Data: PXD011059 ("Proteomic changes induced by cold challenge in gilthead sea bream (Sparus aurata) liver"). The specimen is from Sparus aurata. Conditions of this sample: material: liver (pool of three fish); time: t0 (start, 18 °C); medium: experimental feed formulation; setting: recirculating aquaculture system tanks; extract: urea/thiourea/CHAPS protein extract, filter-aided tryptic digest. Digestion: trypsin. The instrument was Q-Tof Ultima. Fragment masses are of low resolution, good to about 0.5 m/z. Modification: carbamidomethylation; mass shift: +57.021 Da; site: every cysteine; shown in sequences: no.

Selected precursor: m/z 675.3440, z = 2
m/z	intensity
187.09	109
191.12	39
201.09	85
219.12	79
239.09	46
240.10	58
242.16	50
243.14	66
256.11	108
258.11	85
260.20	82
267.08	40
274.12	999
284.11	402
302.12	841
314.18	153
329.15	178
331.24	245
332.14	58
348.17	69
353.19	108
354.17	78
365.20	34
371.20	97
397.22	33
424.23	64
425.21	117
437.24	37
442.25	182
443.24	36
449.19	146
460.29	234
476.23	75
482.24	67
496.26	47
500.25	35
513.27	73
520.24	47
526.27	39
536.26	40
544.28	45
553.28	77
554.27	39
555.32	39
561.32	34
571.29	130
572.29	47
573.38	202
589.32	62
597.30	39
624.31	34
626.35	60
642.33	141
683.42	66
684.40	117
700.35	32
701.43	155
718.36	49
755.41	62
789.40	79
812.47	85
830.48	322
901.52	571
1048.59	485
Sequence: DWFAEQLEALK
Conf.: 0.99
Chemical formula: C63H92N14O19
Monoisotopic mass: 1348.6663 Da
Precursor error: +5.3 ppm
Share of listed intensity explained: 66%
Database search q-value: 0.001
Neutral mass: 1348.673 Da
Peaks accounted for: 242.16 y2-H2O | 243.14 y2-NH3 | 260.20 y2 | 274.12 a2 | 284.11 b2-H2O | 302.12 b2 | 314.18 y3-NH3 | 331.24 y3 | 442.25 y4-H2O or y8-H2O(2+) | 449.19 b3 | 460.29 y4 | 520.24 b4 | 555.32 y5-H2O | 573.38 y5 | 683.42 y6-H2O | 684.40 y6-NH3 | 701.43 y6 | 812.47 y7-H2O | 830.48 y7 | 901.52 y8 | 1048.59 y9